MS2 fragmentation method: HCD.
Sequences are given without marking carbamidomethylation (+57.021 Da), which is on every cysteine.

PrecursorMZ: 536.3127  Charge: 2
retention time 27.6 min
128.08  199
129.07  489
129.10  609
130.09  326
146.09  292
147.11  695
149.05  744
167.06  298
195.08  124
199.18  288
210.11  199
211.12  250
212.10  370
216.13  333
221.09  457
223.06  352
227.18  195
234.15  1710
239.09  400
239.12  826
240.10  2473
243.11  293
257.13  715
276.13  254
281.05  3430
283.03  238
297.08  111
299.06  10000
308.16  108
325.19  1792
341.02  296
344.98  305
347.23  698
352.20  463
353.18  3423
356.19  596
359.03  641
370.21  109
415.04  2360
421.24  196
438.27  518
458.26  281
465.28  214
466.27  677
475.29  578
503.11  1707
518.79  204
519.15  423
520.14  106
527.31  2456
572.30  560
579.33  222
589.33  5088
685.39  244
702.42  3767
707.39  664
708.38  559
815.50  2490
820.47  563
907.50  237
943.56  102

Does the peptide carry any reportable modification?
No modifications to list.

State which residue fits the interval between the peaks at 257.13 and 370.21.
Gap of 113.08 observed, consistent with residue mass 113.08 for leucine or isoleucine (L/I).

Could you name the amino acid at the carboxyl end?
Lysine (K).

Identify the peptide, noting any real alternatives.
QQIINQISK
Reliability: firm

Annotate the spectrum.
129.10 y1-H2O
130.09 y1-NH3
147.11 y1
199.18 II-CO internal
216.13 y2-H2O
227.18 II internal
234.15 y2
239.12 b2-H2O
240.10 b2-NH3
243.11 NQ internal
257.13 b2
347.23 y3
352.20 b3-H2O
353.18 b3-NH3
356.19 INQ internal
370.21 b3
458.26 y4-NH3
465.28 b4-H2O
466.27 b4-NH3
475.29 y4
527.31 precursor-H2O^2
572.30 y5-NH3
579.33 b5-H2O
589.33 y5
685.39 y6-NH3
702.42 y6
707.39 b6-H2O
815.50 y7
820.47 b7-H2O
907.50 b8-H2O
943.56 y8

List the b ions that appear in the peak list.
b2 and b3.